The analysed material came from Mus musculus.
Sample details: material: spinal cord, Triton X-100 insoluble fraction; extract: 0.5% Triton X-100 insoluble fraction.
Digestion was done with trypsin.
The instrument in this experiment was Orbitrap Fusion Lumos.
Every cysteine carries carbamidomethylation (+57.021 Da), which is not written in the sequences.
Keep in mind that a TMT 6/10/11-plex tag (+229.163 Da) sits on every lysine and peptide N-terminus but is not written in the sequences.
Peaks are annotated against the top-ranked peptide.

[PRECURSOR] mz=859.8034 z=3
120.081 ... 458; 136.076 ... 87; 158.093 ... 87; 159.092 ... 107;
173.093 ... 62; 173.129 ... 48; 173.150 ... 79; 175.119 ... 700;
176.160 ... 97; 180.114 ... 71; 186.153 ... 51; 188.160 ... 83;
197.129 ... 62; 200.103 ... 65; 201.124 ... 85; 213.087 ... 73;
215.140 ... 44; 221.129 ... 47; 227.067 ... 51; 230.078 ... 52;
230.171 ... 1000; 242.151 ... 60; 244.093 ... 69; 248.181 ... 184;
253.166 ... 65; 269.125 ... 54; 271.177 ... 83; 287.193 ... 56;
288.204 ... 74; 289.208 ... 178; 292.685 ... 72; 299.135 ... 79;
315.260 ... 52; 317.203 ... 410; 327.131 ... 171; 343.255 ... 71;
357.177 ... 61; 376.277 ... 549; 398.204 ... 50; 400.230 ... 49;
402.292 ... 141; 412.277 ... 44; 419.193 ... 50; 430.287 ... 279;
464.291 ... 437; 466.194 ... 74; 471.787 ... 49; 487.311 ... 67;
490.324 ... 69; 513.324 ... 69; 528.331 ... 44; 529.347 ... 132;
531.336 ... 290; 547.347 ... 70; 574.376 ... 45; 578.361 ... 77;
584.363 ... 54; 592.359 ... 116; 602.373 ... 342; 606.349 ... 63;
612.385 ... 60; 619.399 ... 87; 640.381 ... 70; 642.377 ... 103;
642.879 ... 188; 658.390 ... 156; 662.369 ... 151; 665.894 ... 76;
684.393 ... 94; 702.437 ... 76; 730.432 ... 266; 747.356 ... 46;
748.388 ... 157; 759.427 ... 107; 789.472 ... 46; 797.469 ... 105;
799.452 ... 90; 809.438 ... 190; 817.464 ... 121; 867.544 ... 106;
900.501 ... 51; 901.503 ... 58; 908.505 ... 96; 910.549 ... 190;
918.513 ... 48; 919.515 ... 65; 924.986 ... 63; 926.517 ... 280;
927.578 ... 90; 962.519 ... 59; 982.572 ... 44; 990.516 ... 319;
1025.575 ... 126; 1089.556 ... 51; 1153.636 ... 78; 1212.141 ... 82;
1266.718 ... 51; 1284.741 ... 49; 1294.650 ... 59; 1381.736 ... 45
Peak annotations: y1 +R = 175.119; y2 +L = 288.204; y4 +QI = 529.347; y5 +E = 658.390; y7 +LR = 927.578; y7++ = 464.291; y10++ +LQD = 642.377; b1 +S = 317.203; b2 +I = 430.287; b3 +T = 531.336; b4 +A = 602.373; b5 +Q = 730.432; b6 +S = 817.464; b7 +T = 918.513; b10 +FND = 1294.650; y1-NH3 = 158.093; y2-NH3 = 271.177; y5-H2O = 640.381; y6-NH3 = 797.469; y7-NH3 = 910.549; y8-NH3 = 1025.575; y9-NH3 = 1153.636; y10-NH3 = 1266.718; y11-NH3 = 1381.736; b2-H2O = 412.277; b3-H2O = 513.324; b4-H2O = 584.363; b6-H2O = 799.452; b7-H2O = 900.501; a1 = 289.208; a2 = 402.292; a4 = 574.376; a5 = 702.437; a6 = 789.472; internal-TA = 173.093; internal-IT-H2O = 197.129; internal-AQ = 200.103; internal-IT = 215.140; internal-ND = 230.078; internal-LQ = 242.151; internal-QD = 244.093; internal-DLQ = 357.177; imm. F = 120.081; cleaved tag = 230.171; b7-H2O iso1 = 901.503
Leading candidate: SITAQSTFNDLQDLREQILR
Conf.: high
PTMs: only the fixed ones
Matched intensity: 57%
Bonds covered: 13 of 19
Stretches of unproven order: F8-D10, L11-D13, L14-R15, Q17-I18